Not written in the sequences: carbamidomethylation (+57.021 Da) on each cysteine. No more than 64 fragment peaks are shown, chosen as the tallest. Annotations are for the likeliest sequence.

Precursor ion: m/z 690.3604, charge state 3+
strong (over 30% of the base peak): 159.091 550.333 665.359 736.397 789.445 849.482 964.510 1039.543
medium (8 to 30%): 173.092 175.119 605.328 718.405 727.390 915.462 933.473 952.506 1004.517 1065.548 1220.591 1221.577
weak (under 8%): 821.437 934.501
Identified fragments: 175.12 [y1], 550.33 [y4], 665.36 [y5], 736.40 [y6], 849.48 [y7], 964.51 [y8], 1065.55 [y9], 933.47 [b9], 1004.52 [b10], 1220.59 [b12], 727.39 [b7-H2O], 915.46 [b9-H2O], 173.09 [a2]
Likeliest peptide: EAALRGFSTATDLADYLVR (highly likely, 90%)
Chemical formula: C91H145N25O30
Monoisotopic mass: 2068.0589 Da
Mass error: +0.2 ppm
Bond coverage: 8 of 18
Protein's organism: Pseudomonas putida
Residues the ladder does not order: E1-T9, Y16-V18

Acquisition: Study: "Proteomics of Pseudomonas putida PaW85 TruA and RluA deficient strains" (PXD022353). The sample was sourced from Pseudomonas putida KT2440. The peptides result from digestion with trypsin. Instrument = LTQ Orbitrap XL.